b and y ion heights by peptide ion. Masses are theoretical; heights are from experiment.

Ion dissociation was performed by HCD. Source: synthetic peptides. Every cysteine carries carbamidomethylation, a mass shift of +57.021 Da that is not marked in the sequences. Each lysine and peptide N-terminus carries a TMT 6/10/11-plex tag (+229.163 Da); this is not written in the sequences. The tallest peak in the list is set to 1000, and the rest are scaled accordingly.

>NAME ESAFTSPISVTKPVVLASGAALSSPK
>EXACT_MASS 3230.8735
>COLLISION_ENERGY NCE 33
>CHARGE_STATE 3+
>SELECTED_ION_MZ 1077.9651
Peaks
359.213(190) = b1 / 376.276(90) = y1 /
446.245(120) = b2 / 473.328(880) = y2 /
517.282(210) = b3 / 560.361(300) = y3 /
647.393(360) = y4 / 664.350(230) = b4 /
760.477(200) = y5 / 765.398(240) = b5 /
831.514(230) = y6 / 852.430(340) = b6 /
853.990(1000) = b12²⁺ / 902.551(120) = y7 /
942.090(130) = y15²⁺ / 952.051(360) = b14²⁺ /
959.572(180) = y8 / 992.614(130) = y16²⁺ /
1001.585(450) = b15²⁺ / 1046.604(280) = y9 /
1058.127(380) = b16²⁺ / 1062.567(120) = b8 /
1085.664(100) = y18²⁺ / 1093.646(300) = b17²⁺ /
1117.641(280) = y10 / 1137.161(120) = b18²⁺ /
1149.599(90) = b9 / 1165.672(90) = b19²⁺ /
1190.733(200) = y20²⁺ / 1201.191(160) = b20²⁺ /
1230.725(220) = y11 / 1234.249(90) = y21²⁺ /
1236.709(180) = b21²⁺ / 1248.667(50) = b10 /
1284.772(90) = y22²⁺ / 1293.251(90) = b22²⁺ /
1329.794(100) = y12 / 1336.767(70) = b23²⁺ /
1349.715(60) = b11 / 1358.307(50) = y23²⁺ /
1437.341(30) = y25²⁺ / 1525.915(260) = y14

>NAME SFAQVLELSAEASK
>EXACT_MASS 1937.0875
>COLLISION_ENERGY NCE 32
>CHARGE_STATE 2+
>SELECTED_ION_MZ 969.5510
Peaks
317.202(260) = b1 / 376.276(320) = y1 /
463.308(380) = y2 / 464.271(280) = b2 /
534.345(480) = y3 / 535.308(380) = b3 /
663.366(1000) = b4 / 734.425(440) = y5 /
762.435(830) = b5 / 821.457(680) = y6 /
875.519(530) = b6 / 934.541(530) = y7 /
1004.561(710) = b7 / 1063.583(550) = y8 /
1117.646(420) = b8 / 1176.667(730) = y9 /
1204.677(210) = b9 / 1275.736(370) = y10 /
1403.794(190) = y11 / 1404.757(280) = b11 /
1474.831(180) = y12 / 1475.794(190) = b12 /
1562.826(70) = b13 / 1621.900(100) = y13

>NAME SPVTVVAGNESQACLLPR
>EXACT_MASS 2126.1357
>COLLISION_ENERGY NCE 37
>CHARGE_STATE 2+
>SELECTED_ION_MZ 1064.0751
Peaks
175.119(82) = y1 / 272.172(318) = y2 /
317.202(1000) = b1 / 385.256(118) = y3 /
498.340(71) = y4 / 513.323(341) = b3 /
614.371(577) = b4 / 713.440(471) = b5 /
729.408(82) = y6 / 812.508(435) = b6 /
883.545(212) = b7 / 940.567(82) = b8 /
944.498(259) = y8 / 1054.609(82) = b9 /
1244.605(318) = y11 / 1315.642(329) = y12 /
1414.711(224) = y13 / 1513.779(82) = y14 /
1614.827(71) = y15 / 1810.948(129) = y17

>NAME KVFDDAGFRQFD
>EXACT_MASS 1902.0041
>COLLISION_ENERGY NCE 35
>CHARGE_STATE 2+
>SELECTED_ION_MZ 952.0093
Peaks
134.045(10) = y1 / 281.113(20) = y2 /
409.172(10) = y3 / 565.273(30) = y4 /
567.832(40) = b6²⁺ / 587.428(300) = b1 /
596.342(120) = b7²⁺ / 669.877(80) = b8²⁺ /
686.497(90) = b2 / 712.341(20) = y5 /
747.927(260) = b9²⁺ / 769.363(50) = y6 /
811.956(110) = b10²⁺ / 833.565(40) = b3 /
840.400(1000) = y7 / 885.491(130) = b11²⁺ /
948.592(360) = b4 / 955.427(440) = y8 /
1063.619(600) = b5 / 1070.454(30) = y9 /
1134.656(40) = b6 / 1191.677(30) = b7 /
1217.522(80) = y10 / 1316.591(90) = y11 /
1338.746(50) = b8

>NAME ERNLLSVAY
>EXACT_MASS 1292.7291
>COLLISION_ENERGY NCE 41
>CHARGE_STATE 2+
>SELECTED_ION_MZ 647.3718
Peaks
182.081(690) = y1 / 253.118(240) = y2 /
359.213(90) = b1 / 371.724(310) = b4²⁺ /
428.266(380) = b5²⁺ / 471.782(1000) = b6²⁺ /
515.314(100) = b2 / 521.316(250) = b7²⁺ /
556.835(70) = b8²⁺ / 629.357(130) = b3 /
742.441(180) = b4 / 855.525(170) = b5 /
935.531(40) = y8 / 942.557(440) = b6 /
1041.625(70) = b7 / 1112.662(10) = b8

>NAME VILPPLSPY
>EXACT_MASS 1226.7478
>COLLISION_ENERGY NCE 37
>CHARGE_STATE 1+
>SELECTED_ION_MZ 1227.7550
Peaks
279.134(130) = y2 / 329.239(780) = b1 /
366.166(70) = y3 / 442.323(1000) = b2 /
555.407(460) = b3 / 576.303(30) = y5 /
652.460(30) = b4 / 673.356(200) = y6

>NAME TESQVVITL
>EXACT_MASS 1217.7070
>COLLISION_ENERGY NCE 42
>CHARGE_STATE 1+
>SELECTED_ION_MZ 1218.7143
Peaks
233.150(20) = y2 / 331.218(250) = b1 /
460.260(450) = b2 / 547.292(500) = b3 /
675.351(1000) = b4 / 774.419(320) = b5 /
873.488(70) = b6

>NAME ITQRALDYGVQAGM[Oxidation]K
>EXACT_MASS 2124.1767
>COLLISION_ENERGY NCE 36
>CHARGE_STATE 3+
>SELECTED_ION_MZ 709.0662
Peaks
343.254(128) = b1 / 364.734(85) = b4²⁺ /
376.276(298) = y1 / 400.253(21) = b5²⁺ /
444.302(43) = b2 / 456.795(43) = b6²⁺ /
514.309(1000) = b7²⁺ / 572.361(21) = b3 /
580.333(85) = y3 / 595.840(43) = b8²⁺ /
624.351(234) = b9²⁺ / 651.370(106) = y4 /
673.885(170) = b10²⁺ / 737.914(298) = b11²⁺ /
773.433(128) = b12²⁺ / 779.428(64) = y5 /
801.944(85) = b13²⁺ / 935.518(21) = y7 /
1027.610(149) = b7 / 1098.582(64) = y8 /
1190.673(21) = b8 / 1247.695(85) = b9 /
1346.763(64) = b10 / 1749.916(21) = b14

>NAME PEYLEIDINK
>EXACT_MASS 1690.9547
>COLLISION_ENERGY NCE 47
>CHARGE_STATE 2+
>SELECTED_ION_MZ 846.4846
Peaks
327.223(20) = b1 / 376.276(270) = y1 /
456.266(1000) = b2 / 490.319(180) = y2 /
603.403(150) = y3 / 619.329(440) = b3 /
718.430(50) = y4 / 732.413(210) = b4 /
831.514(20) = y5 / 861.456(210) = b5 /
960.556(20) = y6 / 1089.567(90) = b7

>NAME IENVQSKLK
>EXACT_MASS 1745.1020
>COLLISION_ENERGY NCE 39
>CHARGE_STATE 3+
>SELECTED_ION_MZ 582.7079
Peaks
343.254(560) = b1 / 376.276(1000) = y1 /
423.812(120) = y3²⁺ / 467.328(270) = y4²⁺ /
472.297(420) = b2 / 489.360(440) = y2 /
531.358(350) = y5²⁺ / 580.892(260) = y6²⁺ /
586.340(540) = b3 / 629.382(400) = b7²⁺ /
637.913(480) = y7²⁺ / 685.408(370) = b4 /
685.924(260) = b8²⁺ / 702.435(830) = y8²⁺ /
813.467(190) = b5 / 846.618(40) = y3 /
900.499(60) = b6 / 933.650(130) = y4 /
1061.708(80) = y5 / 1274.820(50) = y7

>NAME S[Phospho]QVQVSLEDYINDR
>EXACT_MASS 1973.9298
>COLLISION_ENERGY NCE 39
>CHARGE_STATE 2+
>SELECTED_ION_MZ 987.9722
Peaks
175.119(740) = y1 / 290.146(80) = y2 /
397.169(180) = b1 / 404.189(90) = y3 /
517.273(80) = y4 / 525.227(30) = b2 /
624.296(100) = b3 / 680.336(1000) = y5 /
752.354(130) = b4 / 795.363(180) = y6 /
851.423(60) = b5 / 924.406(60) = y7 /
1037.490(70) = y8 / 1124.522(200) = y9 /
1180.581(20) = b8 / 1223.590(120) = y10 /
1295.608(30) = b9 / 1351.649(80) = y11 /
1450.717(50) = y12 / 1578.776(20) = y13

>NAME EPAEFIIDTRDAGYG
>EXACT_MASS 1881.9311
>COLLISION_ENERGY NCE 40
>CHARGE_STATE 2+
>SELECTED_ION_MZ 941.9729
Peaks
239.103(50) = y2 / 296.124(20) = y3 /
359.213(670) = b1 / 456.266(70) = b2 /
527.303(80) = b3 / 638.289(50) = y6 /
656.345(270) = b4 / 739.337(1000) = y7 /
758.896(10) = b11²⁺ / 803.414(260) = b5 /
854.364(40) = y8 / 916.498(120) = b6 /
967.448(50) = y9 / 1029.582(30) = b7 /
1080.532(30) = y10 / 1144.609(50) = b8 /
1227.600(50) = y11 / 1356.643(30) = y12 /
1427.680(20) = y13 / 1524.733(110) = y14